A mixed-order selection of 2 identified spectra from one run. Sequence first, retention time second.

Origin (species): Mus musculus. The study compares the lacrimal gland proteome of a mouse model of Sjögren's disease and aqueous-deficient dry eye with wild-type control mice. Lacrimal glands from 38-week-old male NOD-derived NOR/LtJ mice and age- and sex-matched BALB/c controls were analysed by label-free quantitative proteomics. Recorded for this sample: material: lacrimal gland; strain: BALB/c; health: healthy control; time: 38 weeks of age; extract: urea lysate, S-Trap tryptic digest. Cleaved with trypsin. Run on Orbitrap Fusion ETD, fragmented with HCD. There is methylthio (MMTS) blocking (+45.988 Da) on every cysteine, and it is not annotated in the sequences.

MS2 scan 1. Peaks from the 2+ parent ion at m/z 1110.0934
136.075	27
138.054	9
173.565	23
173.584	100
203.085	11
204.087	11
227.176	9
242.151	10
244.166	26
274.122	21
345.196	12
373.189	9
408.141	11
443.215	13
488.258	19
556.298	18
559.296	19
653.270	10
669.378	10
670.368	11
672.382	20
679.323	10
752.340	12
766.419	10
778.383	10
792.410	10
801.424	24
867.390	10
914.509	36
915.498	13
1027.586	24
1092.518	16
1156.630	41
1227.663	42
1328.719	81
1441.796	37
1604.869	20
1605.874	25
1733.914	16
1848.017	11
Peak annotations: y5 488.258 | y6 559.296 | y7 672.382 | y8 801.424 | y9 914.509 | y10 1027.586 | y11 1156.630 | y12 1227.663 | y13 1328.719 | y14 1441.796 | y15 1604.869 | y16 1733.914 | b2 203.085 | b3 274.122 | b4 373.189 | b7 778.383 | y17-17^2+ 915.498 | a4 345.196 | int. IL 227.176 | int. AAV 242.151 | immonium Y 136.075 | y15 isotope 1605.874
Match: MAAVLEYLTAEILELAGNAAR
Reliability: firm, 99%
RT (min): 127.4

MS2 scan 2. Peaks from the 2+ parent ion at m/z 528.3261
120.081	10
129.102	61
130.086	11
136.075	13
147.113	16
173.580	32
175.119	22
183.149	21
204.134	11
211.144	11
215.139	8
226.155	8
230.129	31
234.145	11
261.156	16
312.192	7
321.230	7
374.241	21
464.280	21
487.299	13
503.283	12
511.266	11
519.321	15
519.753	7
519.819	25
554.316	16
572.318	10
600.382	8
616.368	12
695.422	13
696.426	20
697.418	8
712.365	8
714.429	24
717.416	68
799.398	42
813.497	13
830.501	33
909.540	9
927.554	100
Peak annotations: y1 147.113 | y2 204.134 | y3 261.156 | y4 374.241 | y5 503.283 | y6 616.368 | y7 717.416 | y8 830.501 | y9 927.554 | y9^2+ 464.280 | b2 226.155 | b9 909.540 | y1-18 129.102 | y1-17 130.086 | b3-18 321.230 | p-18^2+ 519.321 | p-17^2+ 519.819 | int. PI-28 183.149 | int. PI 211.144 | int. IT 215.139 | int. PIT 312.192 | int. PITLE 554.316
Match: KPITLELGGK
Reliability: firm, 99%
RT (min): 38.8